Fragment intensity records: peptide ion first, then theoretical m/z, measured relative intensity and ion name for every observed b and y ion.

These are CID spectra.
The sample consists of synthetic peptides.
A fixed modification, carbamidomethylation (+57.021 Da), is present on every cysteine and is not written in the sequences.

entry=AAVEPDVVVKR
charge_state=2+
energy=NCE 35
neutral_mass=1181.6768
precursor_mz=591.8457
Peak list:
    (175.119 2) = y1+
    (242.150 11) = b3+
    (300.713 3) = y5++
    (303.214 3) = y2+
    (371.193 12) = b4+
    (402.282 6) = y3+
    (406.753 42) = y7++
    (471.274 9) = y8++
    (501.351 8) = y4+
    (520.809 26) = y9++
    (556.327 6) = y10++
    (583.272 15) = b6+
    (600.419 14) = y5+
    (682.341 2) = b7+
    (715.446 4) = y6+
    (781.409 2) = b8+
    (812.499 100) = y7+
    (880.477 1) = b9+
    (941.541 14) = y8+
    (1040.610 4) = y9+

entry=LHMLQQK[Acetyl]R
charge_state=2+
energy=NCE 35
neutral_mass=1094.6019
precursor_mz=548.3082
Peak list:
    (175.119 2) = y1+
    (251.150 47) = b2+
    (345.224 3) = y2+
    (382.191 30) = b3+
    (423.237 1) = y6++
    (473.283 11) = y3+
    (491.766 38) = y7++
    (495.275 10) = b4+
    (601.342 20) = y4+
    (623.333 6) = b5+
    (714.426 37) = y5+
    (751.392 4) = b6+
    (845.466 100) = y6+
    (921.497 6) = b7+

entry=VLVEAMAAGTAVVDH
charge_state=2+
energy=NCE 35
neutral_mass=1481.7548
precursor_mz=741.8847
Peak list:
    (271.104 4) = y2+
    (312.228 2) = b3+
    (370.172 12) = y3+
    (385.196 1) = y8++
    (441.271 4) = b4+
    (469.241 22) = y4+
    (486.234 1) = y10++
    (512.308 9) = b5+
    (521.753 1) = y11++
    (540.278 19) = y5+
    (586.274 1) = y12++
    (635.808 11) = y13++
    (641.325 27) = y6+
    (643.348 18) = b6+
    (692.350 3) = y14++
    (698.347 100) = y7+
    (714.385 39) = b7+
    (769.384 46) = y8+
    (785.423 54) = b8+
    (840.421 37) = y9+
    (842.444 16) = b9+
    (943.492 10) = b10+
    (971.461 22) = y10+
    (1014.529 7) = b11+
    (1042.499 13) = y11+
    (1113.597 15) = b12+
    (1171.541 11) = y12+
    (1212.666 4) = b13+
    (1270.610 4) = y13+
    (1327.693 4) = b14+

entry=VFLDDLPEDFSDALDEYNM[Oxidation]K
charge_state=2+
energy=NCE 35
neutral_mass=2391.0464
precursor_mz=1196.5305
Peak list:
    (408.191 5) = y3+
    (475.255 3) = b4+
    (571.254 8) = y4+
    (590.282 9) = b5+
    (700.297 11) = y5+
    (703.366 18) = b6+
    (815.324 25) = y6+
    (845.351 14) = y14++
    (901.893 9) = y15++
    (928.408 13) = y7+
    (929.461 9) = b8+
    (999.445 15) = y8+
    (1016.920 3) = y17++
    (1044.488 6) = b9+
    (1073.462 11) = y18++
    (1114.472 10) = y9+
    (1146.996 5) = y19++
    (1278.589 2) = b11+
    (1348.573 15) = y11+
    (1393.616 6) = b12+
    (1463.599 14) = y12+
    (1464.653 16) = b13+
    (1577.737 8) = b14+
    (1592.642 3) = y13+
    (1689.695 100) = y14+
    (1692.764 9) = b15+
    (1802.779 7) = y15+
    (1821.807 5) = b16+
    (1917.806 2) = y16+
    (1984.870 3) = b17+

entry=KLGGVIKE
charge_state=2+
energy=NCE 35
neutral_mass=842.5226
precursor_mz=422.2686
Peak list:
    (148.060 28) = y1+
    (228.152 2) = b5++
    (242.186 22) = b2+
    (276.155 34) = y2+
    (284.694 3) = b6++
    (299.208 7) = b3+
    (348.742 7) = b7++
    (358.221 45) = y7++
    (389.239 12) = y3+
    (455.298 21) = b5+
    (488.308 2) = y4+
    (545.329 5) = y5+
    (568.382 100) = b6+
    (602.351 83) = y6+
    (696.477 64) = b7+
    (715.435 97) = y7+

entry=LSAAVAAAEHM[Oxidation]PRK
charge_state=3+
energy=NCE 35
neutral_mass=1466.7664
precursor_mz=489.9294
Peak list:
    (201.123 12) = b2+
    (272.160 2) = b3+
    (342.684 3) = y5++
    (343.198 4) = b4+
    (400.267 1) = y3+
    (407.205 1) = y6++
    (442.266 8) = b5+
    (478.243 9) = y8++
    (513.303 30) = b6+
    (563.295 88) = y10++
    (584.340 9) = b7+
    (598.814 32) = y11++
    (634.332 100) = y12++
    (661.338 2) = b13++
    (677.848 86) = y13++
    (684.361 8) = y5+

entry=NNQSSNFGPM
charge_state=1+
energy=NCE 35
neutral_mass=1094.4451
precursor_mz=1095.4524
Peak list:
    (444.184 6) = b4+
    (451.201 5) = y4+
    (531.216 6) = b5+
    (565.244 14) = y5+
    (645.259 15) = b6+
    (652.276 17) = y6+
    (739.308 37) = y7+
    (792.327 100) = b7+
    (849.349 45) = b8+
    (867.367 31) = y8+
    (946.401 8) = b9+
    (981.409 14) = y9+